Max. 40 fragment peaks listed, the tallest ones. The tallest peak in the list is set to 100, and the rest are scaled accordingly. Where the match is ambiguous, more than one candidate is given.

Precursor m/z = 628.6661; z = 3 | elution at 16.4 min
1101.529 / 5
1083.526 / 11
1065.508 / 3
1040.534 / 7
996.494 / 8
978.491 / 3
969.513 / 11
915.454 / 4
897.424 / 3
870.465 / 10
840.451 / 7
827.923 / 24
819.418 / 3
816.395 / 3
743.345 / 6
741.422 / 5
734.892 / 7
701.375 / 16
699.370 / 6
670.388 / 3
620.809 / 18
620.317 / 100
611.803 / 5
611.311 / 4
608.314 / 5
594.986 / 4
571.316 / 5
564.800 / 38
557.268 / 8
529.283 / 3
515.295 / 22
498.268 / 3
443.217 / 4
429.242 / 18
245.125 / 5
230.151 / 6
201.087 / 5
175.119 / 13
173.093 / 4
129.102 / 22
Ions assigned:
| m/z | ion |
|---|---|
| 175.119 | y1 |
| 443.217 | y3 |
| 571.316 | y4 |
| 670.388 | y5 |
| 741.422 | y6 |
| 870.465 | y7 |
| 699.370 | y13^2+ |
| 734.892 | y14^2+ |
| 827.923 | y16^2+ |
| 594.986 | y17^3+ |
| 230.151 | b2 |
| 816.395 | b9 |
| 915.454 | b10 |
| 819.418 | y16-NH3^2+ |
Candidate sequences: {"TKGEAGTGNVVEAVKHMR": "99%"}
Theoretical neutral mass: 1882.9683 Da
Precursor mass error: +4.3 ppm
Cleavages seen: 12 of 17
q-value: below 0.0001
Species: Methanococcus maripaludis
Observed mass: 1882.976 Da
Apparently also in the isolation window: EAAERWPGVSR/2 at m/z 629.32, with b2 201.087, y5 515.295, b5 557.268, y6 701.375, b6 743.345, b8 897.424, b9 996.494, b10 1083.526

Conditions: The study's record names Nitratidesulfovibrio vulgaris str. Hildenborough and Methanococcus maripaludis S2. Sample conditions: treatment: monoculture; material: whole cells; medium: CCMA medium, anaerobic, 37 °C; time: stationary phase. Proteolytic enzyme: trypsin. Which instrument and fragmentation? Orbitrap Exploris 480 and HCD.